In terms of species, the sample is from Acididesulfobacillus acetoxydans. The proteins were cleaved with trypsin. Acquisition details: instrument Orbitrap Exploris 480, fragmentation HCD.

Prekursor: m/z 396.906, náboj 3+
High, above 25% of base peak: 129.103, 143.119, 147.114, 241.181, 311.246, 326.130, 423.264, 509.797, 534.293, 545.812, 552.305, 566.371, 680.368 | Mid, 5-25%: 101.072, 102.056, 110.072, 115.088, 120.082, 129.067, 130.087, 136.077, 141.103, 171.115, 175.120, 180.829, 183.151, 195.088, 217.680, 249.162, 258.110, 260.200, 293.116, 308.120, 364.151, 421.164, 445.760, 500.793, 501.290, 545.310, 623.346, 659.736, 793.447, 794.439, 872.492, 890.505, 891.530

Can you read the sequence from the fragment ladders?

The precursor appears at m/z 396.906 with charge 3+; its neutral mass is 1187.696 Da.

y series read C-terminus first; origin at water plus a proton (19.018):
y1 147.114: +128.096 = K
y2 260.200: +113.086 = L/I
y3 423.264: +163.064 = Y
y4 552.305: +129.041 = E
y5 623.346: +71.041 = A
y6 680.368: +57.022 = G
y7 793.447: +113.079 = L/I
y8 890.505: +97.058 = P
From the final y ion to the whole peptide (MH+): 298.20 = a gap that this step does not resolve

b ions: N-terminus first, starting mass one proton (1.007):
b2 171.115: +170.108 = a mass that would fit A + V, or G + L/I
b(n) 566.371: +395.256 = a gap that this step does not resolve

From b 171.115, y 890.505 and the neutral mass: 128.09 = K

Putting the steps together: (170.108 Da)KPLGAEYLK. This is not a full sequence. I and L are not distinguished.

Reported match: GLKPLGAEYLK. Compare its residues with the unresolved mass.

Gap 170.108 -> GL (170.106)
The whole peptide comes to 1187.691 Da, against 1187.696 measured.

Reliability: 99%
Peak annotations:
ion	m/z
y_1 +K	147.114
y_2 +L	260.200
y_3 +Y	423.264
y_4 +E	552.305
y_5 +A	623.346
y_6 +G	680.368
y_7 +L	793.447
y_8 +P	890.505
y_8++	445.760
y_9++ +K	509.797
b_2 +GL	171.115
b_6	566.371
y_1-H2O	129.103
y_1-NH3	130.087
y_4-H2O	534.293
y_8-H2O	872.492
y_9-H2O++	500.793
y_9-NH3++	501.290
b_3-H2O++	141.103
a_2	143.119
internal GA-CO	101.072
internal GA	129.067
internal GAE	258.110
internal EY	293.116
internal AEY	364.151
imm(E)	102.056
imm(Y)	136.077